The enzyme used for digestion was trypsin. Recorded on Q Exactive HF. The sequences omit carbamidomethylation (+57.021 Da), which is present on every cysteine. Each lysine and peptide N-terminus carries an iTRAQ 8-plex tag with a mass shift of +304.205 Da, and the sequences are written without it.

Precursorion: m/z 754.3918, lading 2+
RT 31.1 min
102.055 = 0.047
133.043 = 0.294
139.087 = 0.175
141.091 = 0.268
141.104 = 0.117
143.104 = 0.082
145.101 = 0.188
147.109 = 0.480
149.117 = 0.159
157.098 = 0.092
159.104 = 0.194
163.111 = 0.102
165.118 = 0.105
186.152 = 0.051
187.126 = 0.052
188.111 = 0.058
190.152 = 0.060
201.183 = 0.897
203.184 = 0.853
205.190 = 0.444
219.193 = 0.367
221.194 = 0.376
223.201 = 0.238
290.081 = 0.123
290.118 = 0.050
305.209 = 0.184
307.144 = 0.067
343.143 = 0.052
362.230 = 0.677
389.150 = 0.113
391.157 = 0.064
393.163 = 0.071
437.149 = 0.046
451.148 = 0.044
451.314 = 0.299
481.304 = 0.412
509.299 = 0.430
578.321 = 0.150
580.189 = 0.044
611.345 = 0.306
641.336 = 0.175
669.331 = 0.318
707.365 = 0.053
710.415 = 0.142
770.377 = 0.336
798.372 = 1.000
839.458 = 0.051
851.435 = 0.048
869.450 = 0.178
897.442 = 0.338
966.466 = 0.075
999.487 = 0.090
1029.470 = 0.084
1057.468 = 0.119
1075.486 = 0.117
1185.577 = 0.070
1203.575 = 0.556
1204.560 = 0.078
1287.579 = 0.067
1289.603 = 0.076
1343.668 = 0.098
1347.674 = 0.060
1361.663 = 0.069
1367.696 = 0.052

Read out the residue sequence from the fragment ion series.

Precursor: m/z 754.3918; charge: 2+; neutral mass: 1506.769 Da.

Here is the y series, read from the C-terminus and starting from water plus a proton (19.018):
y1 451.314: +432.296 = K(+304.21)
y2 611.345: +160.031 = C(+57.02)
y3 710.415: +99.070 = V
y4 839.458: +129.043 = E
y5 999.487: +160.029 = C(+57.02)
Last y ion to whole peptide (MH+): 508.29 = a mass that would fit F + G, after taking off the terminal +304.21

The b-ion series, read from the N-terminus, with a start of 1.007 (one proton):
b1 362.230: +361.223 = G with the terminal +304.21
b2 509.299: +147.069 = F
b3 669.331: +160.032 = C(+57.02)
b4 798.372: +129.041 = E
b5 897.442: +99.070 = V
b6 1057.468: +160.026 = C(+57.02)
How far from the last b ion to MH+ minus water? 432.30 = K(+304.21)

The peptide in the match is GFCEVCK, at 1506.778 Da by calculation.

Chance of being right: 0.99
Labelled peaks: immonium E 102.055; immonium C(cam) 133.043; cleaved tag 305.209; b1 362.230; internal CEV 389.150; internal FCE 437.149; y1 451.314; a2 481.304; b2 509.299; y2 611.345; a3 641.336; b3 669.331; y3 710.415; a4 770.377; b4 798.372; y4 839.458; a5 869.450; b5 897.442; y5 999.487; a6 1029.470; b6 1057.468